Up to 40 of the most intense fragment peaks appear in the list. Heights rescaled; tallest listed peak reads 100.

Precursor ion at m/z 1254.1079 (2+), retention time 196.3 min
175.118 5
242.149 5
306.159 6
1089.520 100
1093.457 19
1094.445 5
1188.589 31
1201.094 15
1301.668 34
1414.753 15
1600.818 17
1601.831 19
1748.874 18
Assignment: LAGMEEEFGEILVPTEEVVEMR
Certainty: 0.90
Formula: C109H175N25O38S2; Calculated mass: 2506.1971 Da; Backbone bonds with an ion: 8 of 21; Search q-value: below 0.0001; Protein match: Transcription termination/antitermination protein NusG (nusG, Q9HWC4); Location: 28-49; Taxon: Pseudomonas aeruginosa; Observed mass: 2506.201 Da
What each peak is: y1 (175.118), y2 (306.159), y9 (1089.520), y10 (1188.589), y11 (1301.668), y12 (1414.753), y14 (1600.818), b3 (242.149), b10 (1093.457), y14 13C (1601.831)

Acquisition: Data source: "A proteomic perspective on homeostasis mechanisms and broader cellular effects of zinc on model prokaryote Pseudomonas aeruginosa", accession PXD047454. Organism of origin: Pseudomonas aeruginosa PAO1. Conditions of this sample: material: cells; medium: M9 minimal medium; time: 16 h (mid-log phase). Digestion was done with trypsin. The peptides were measured on Q Exactive.